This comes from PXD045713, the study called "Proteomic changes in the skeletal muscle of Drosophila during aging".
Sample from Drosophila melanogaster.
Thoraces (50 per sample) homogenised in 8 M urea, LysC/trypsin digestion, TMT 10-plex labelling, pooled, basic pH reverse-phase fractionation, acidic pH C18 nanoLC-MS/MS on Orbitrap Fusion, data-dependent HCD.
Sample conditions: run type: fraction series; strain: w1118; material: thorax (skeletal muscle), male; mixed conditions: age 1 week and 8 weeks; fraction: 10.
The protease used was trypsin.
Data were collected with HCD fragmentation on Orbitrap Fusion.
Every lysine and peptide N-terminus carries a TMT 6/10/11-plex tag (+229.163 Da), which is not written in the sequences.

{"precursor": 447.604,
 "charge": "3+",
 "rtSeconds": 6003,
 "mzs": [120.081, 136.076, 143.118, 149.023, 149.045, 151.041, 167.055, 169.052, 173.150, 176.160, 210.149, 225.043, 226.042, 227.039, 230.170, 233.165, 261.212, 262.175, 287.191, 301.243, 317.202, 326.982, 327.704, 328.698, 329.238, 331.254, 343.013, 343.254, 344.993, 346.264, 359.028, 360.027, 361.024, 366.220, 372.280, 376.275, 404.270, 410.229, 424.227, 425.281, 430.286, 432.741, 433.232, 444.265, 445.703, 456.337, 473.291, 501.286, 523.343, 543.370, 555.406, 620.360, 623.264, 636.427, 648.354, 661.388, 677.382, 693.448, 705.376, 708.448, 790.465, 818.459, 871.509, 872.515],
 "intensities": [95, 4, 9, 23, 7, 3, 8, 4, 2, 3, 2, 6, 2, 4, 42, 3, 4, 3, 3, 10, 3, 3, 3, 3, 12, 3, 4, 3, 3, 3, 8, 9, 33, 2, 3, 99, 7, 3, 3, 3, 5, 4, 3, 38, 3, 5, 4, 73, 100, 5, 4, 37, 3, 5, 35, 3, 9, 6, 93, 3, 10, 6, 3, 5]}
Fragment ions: 376.275 y1, 523.343 y2, 262.175 y2 2+, 636.427 y3, 693.448 y4, 329.238 b1, 444.265 b2, 501.286 b3, 648.354 b4, 705.376 b5, 818.459 b6, 301.243 a1, 473.291 a3, 620.360 a4, 677.382 a5, 790.465 a6, 120.081 immonium F, 230.170 whole tag
Sequences that fit: {"VDGFGLFK": 0.99}
Formula: C59[13C]8H103N11[15N]2O15; Calculated mass: 1339.7906 Da; Share of listed intensity explained: 74%; Bonds covered: 7 of 7; Precursor neutral mass: 1339.790 Da; Stretches of unproven order: none